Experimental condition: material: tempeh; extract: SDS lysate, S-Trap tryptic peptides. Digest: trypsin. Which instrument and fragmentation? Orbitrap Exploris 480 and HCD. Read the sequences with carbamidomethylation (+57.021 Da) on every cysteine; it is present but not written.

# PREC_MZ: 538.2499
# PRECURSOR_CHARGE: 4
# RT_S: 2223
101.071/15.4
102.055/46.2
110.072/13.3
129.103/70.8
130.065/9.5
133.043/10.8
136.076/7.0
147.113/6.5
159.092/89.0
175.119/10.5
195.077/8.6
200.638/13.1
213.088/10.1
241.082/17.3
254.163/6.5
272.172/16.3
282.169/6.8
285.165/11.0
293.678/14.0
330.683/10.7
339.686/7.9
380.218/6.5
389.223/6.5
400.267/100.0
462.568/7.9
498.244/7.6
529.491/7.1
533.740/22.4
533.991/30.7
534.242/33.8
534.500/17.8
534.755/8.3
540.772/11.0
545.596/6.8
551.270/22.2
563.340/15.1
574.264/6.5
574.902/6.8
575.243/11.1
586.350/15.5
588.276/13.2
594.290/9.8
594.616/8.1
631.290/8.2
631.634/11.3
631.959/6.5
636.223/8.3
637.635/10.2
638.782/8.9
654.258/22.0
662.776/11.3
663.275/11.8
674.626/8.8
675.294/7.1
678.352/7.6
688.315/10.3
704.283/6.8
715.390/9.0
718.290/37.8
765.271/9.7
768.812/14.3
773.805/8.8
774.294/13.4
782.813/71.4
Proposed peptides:
- (pyro)-QEEEHEQREEQEWPRK 0.90
Modifications: cyclisation to pyroglutamate on the N-terminus | Molecular formula: C90H132N28O34 | Precursor mass error: +11.3 ppm | Intensity explained: 68% | Bond coverage: 10 of 15 | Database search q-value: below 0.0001 | Measured neutral mass: 2148.970 Da | Order not shown by the fragments: Q1-E2, E4-H5, Q7-R8, P14-R15
Peak assignments: 101.071 (imm(Q)); 102.055 (imm(E)); 110.072 (imm(H)); 129.103 (y(1)-H2O+); 147.113 (y(1)+); 159.092 (imm(W)); 200.638 (y(3)++); 213.088 (a(2)+); 241.082 (b(2)+); 254.163 (int(PR)); 285.165 (y(4)-NH3++); 293.678 (y(4)++); 400.267 (y(3)+); 462.568 (y(10)+++); 533.740 (precursor-H2O++++); 533.991 (precursor-NH3++++); 534.242 (precursor-NH3++++ M+1); 551.270 (y(8)++); 586.350 (y(4)+); 594.290 (y(13)+++); 636.223 (b(5)+); 654.258 (b(10)++); 715.390 (y(5)+); 718.290 (b(11)++); 765.271 (b(6)+); 773.805 (b(12)-H2O++); 774.294 (b(12)-NH3++); 782.813 (b(12)++)